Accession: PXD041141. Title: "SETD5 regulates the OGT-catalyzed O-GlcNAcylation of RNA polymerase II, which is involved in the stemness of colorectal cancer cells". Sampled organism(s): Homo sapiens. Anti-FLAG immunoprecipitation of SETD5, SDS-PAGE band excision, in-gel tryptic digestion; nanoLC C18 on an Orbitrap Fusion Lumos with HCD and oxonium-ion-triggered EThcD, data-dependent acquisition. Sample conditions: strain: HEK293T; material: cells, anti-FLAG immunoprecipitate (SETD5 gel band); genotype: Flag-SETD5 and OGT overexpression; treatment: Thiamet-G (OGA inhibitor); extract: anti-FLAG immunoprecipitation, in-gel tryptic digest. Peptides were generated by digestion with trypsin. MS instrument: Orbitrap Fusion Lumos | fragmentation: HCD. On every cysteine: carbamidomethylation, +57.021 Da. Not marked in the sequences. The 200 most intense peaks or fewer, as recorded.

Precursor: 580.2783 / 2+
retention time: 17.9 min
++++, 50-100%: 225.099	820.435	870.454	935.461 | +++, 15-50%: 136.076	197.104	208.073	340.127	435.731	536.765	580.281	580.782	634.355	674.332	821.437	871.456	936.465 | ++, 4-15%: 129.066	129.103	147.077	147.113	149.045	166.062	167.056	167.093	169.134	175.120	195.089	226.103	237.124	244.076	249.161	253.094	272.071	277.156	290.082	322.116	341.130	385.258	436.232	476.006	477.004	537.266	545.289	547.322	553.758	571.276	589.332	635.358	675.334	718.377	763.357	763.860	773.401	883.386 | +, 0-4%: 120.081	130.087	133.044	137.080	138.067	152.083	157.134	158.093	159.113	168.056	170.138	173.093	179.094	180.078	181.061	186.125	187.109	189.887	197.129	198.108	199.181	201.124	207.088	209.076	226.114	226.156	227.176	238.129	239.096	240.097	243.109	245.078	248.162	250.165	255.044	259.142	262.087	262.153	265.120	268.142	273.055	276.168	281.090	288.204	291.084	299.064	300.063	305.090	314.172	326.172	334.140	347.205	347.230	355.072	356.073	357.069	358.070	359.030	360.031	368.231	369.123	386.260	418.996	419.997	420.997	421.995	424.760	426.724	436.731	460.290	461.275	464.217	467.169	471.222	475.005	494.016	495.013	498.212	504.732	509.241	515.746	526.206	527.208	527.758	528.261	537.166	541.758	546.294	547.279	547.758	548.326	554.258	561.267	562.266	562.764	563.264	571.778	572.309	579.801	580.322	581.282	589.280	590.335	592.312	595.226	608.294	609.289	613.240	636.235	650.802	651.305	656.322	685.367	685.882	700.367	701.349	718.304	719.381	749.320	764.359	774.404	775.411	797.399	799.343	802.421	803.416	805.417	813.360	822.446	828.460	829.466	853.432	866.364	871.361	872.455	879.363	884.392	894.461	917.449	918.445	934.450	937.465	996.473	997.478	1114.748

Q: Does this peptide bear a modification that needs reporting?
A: No, none.

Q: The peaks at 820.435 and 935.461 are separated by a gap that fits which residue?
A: The distance between the peaks is 115.026, which fits the residue mass of aspartate (D), 115.027.

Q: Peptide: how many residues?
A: 10 amino acid residues.

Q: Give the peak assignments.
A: 175.12 -> y1, 276.17 -> y2, 347.21 -> y3, 460.29 -> y4, 547.32 -> y5, 634.36 -> y6, 820.44 -> y7, 935.46 -> y8, 536.77 -> y9 2+, 225.10 -> b2, 340.13 -> b3, 526.21 -> b4, 613.24 -> b5, 813.36 -> b7, 158.09 -> y1-NH3, 259.14 -> y2-NH3, 802.42 -> y7-H2O, 917.45 -> y8-H2O, 527.76 -> y9-H2O 2+, 207.09 -> b2-H2O, 322.12 -> b3-H2O, 595.23 -> b5-H2O, 197.10 -> a2, 498.21 -> a4, 571.28 -> p-H2O 2+, 580.28 -> p 2+, 173.09 -> int(AT), 201.12 -> int(SL), 253.09 -> int(HD), 198.11 -> a2 isotope, 226.10 -> b2 isotope, 341.13 -> b3 isotope, 527.21 -> b4 isotope, 528.26 -> y9-H2O 2+ isotope, 537.27 -> y9 2+ isotope, 548.33 -> y5 isotope, 571.78 -> p-H2O 2+ isotope, 580.78 -> p 2+ isotope, 581.28 -> p 2+ 2nd isotope, 635.36 -> y6 isotope, 821.44 -> y7 isotope, 822.45 -> y7 2nd isotope, 918.45 -> y8-H2O isotope, 936.47 -> y8 isotope, 937.47 -> y8 2nd isotope

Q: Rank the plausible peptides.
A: {"SHDWSSLATR": "high"}

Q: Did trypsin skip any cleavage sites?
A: No.